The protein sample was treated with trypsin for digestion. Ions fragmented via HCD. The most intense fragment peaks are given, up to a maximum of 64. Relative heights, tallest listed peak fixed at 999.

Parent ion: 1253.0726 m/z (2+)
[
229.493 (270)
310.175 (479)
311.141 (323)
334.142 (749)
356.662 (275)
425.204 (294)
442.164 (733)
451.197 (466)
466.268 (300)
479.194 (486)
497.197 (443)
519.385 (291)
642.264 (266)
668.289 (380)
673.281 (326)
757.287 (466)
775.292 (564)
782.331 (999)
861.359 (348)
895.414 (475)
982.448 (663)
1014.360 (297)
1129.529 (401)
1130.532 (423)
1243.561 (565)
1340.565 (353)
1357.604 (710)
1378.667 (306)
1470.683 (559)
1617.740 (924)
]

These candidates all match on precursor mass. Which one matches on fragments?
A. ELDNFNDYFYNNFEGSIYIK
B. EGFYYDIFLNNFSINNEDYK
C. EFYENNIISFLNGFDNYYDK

B: EGFYYDIFLNNFSINNEDYK. Count of matched b and y ions: 0 for A, 14 for B and 1 for C.

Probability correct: 99%
Fragment ions: 310.175 y2, 311.141 int(FY), 334.142 b3, 425.204 y3, 442.164 int(YYD), 479.194 b4-18, 497.197 b4, 642.264 b5-18, 668.289 y5, 757.287 b6-18, 775.292 b6, 782.331 y6, 895.414 y7, 982.448 y8, 1129.529 y9, 1130.532 b9-18, 1243.561 y10, 1340.565 y11-17, 1357.604 y11, 1470.683 y12, 1617.740 y13